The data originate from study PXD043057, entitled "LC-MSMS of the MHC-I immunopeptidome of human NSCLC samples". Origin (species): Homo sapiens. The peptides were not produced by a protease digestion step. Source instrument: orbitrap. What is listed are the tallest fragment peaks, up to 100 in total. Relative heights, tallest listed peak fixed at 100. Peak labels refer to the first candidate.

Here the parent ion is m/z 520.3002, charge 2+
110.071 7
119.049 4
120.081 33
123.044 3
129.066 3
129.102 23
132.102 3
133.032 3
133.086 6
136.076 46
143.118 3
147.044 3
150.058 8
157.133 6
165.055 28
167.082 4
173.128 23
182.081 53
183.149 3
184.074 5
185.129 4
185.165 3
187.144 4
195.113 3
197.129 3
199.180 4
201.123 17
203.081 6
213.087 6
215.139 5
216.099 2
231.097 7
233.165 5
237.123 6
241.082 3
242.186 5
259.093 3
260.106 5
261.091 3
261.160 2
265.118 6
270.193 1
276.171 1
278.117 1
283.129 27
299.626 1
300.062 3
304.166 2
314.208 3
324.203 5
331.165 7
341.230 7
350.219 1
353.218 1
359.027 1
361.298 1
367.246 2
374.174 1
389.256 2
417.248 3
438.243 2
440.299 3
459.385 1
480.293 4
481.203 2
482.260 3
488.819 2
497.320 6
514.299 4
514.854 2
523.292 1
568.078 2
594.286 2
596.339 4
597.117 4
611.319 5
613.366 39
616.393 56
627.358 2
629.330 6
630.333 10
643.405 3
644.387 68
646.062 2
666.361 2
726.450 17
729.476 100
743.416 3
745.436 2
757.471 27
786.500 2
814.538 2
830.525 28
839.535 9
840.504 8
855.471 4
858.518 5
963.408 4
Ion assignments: 729.476 [a7], 644.387 [b6], 616.393 [a6], 182.081 [y1], 136.076 [Y immonium], 120.081 [F immonium], 830.525 [a8], 283.129 [y2], 757.471 [b7], 840.504 [b8-H2O], 341.230 [b3], 497.320 [b5], 157.133 [a2], 265.118 [y2-H2O], 858.518 [b8], 324.203 [b3-NH3], 855.471 [y7], 480.293 [b5-NH3], 185.129 [b2], 440.299 [b4], 417.248 [internal-VGFI], 304.166 [internal-VGF], 627.358 [b6-NH3]
Interpretation: AIRVGFITY, probability 0.99
Molecular formula: C50H78N12O12
Monoisotopic mass: 1038.5862 Da
Precursor error: -0.4 ppm
Bond coverage: 7 of 8
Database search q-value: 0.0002
Protein match: Protein transport protein Sec24D (SEC24D, O94855)
Residues: 482-490
Residues the ladder does not order: A1-I2